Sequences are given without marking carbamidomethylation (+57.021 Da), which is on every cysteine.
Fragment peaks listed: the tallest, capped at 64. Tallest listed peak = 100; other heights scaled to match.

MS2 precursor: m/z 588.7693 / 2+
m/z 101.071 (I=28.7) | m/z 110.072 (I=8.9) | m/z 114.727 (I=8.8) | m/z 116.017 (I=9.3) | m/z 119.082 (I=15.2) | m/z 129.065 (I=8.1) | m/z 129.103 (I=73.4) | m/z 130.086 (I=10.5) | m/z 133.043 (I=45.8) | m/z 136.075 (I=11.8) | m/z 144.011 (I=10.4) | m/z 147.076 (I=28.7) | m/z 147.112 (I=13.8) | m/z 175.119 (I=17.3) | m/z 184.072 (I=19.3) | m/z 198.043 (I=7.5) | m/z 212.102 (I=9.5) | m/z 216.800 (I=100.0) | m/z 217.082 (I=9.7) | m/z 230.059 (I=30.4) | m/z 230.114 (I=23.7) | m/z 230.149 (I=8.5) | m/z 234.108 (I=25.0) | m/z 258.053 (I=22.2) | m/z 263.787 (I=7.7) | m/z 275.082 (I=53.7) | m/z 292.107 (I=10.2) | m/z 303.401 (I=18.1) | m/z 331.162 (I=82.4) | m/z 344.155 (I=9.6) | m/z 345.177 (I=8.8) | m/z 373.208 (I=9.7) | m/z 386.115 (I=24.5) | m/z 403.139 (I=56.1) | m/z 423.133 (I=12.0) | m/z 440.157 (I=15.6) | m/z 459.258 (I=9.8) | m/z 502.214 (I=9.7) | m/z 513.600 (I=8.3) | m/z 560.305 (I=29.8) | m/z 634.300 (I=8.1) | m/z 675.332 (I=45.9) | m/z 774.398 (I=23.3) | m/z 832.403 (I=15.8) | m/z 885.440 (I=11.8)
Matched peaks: 147.08 y1 +Q | 234.11 y2 +S | 331.16 y3 +P | 459.26 y4 +K | 560.31 y5 +T | 675.33 y6 +D | 774.40 y7 +V | 275.08 b2 +CN | 403.14 b3 +Q | 502.21 b4 +V | 129.07 y1-H2O | 217.08 y2-NH3 | 885.44 y8-NH3 | 258.05 b2-NH3 | 386.12 b3-NH3 | 133.04 a1 | 230.15 internal TK | 345.18 internal DTK | 101.07 immonium Q
Possible identities:
* CNQVDTKPSQ | 0.99
Formula: C46H77N15O19S
Calculated mass: 1175.5241 Da
Mass error: -0.0 ppm
Matched intensity: 52%
Protein match: UPAR/Ly6 domain-containing protein (1810065E05Rik, Q9D8K1)
Termini: one end was not made by the enzyme

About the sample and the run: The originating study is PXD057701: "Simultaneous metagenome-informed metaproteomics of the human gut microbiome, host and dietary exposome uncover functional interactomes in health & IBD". The study's record names Homo sapiens and Mus musculus. The sample was digested using trypsin. Frag. method: HCD.